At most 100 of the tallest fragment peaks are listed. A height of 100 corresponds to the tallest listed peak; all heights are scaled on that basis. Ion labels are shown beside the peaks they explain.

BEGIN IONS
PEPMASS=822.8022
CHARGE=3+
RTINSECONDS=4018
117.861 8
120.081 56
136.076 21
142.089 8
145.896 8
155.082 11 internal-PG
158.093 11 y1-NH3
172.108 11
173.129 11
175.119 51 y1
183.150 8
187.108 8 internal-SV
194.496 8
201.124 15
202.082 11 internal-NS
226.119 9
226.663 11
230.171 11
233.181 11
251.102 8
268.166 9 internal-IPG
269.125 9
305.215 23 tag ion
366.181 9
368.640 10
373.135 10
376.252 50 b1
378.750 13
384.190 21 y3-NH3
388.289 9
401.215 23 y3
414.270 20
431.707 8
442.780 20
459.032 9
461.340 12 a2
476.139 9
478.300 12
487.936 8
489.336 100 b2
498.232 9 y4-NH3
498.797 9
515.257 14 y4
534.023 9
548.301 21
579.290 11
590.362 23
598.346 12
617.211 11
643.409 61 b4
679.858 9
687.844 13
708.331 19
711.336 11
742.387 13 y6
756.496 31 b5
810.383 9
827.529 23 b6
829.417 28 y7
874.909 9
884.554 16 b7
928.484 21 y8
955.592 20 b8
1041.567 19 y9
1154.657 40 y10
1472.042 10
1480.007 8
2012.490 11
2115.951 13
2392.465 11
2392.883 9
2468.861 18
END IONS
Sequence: (+304.21)-AIPGLAGAGNSVLLVSNLNPER
Probability: 0.99
Formula: C102[13C]7H185N29[15N]2O33
Calculated mass: 2465.3927 Da
Explained intensity: 51%
Bonds covered: 15 of 21
Precursor neutral mass: 2465.385 Da
Residues whose order the peaks leave open: P3-G4, G9-V12, N17-L18, P20-E21

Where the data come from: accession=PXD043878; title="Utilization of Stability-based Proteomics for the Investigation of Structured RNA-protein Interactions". Biological source: Homo sapiens. Sample conditions: strain: LNCaP; material: nuclear lysate. The enzyme used for digestion was trypsin. The peptide ions were fragmented by HCD; the mass spectrometer was Orbitrap Exploris 480.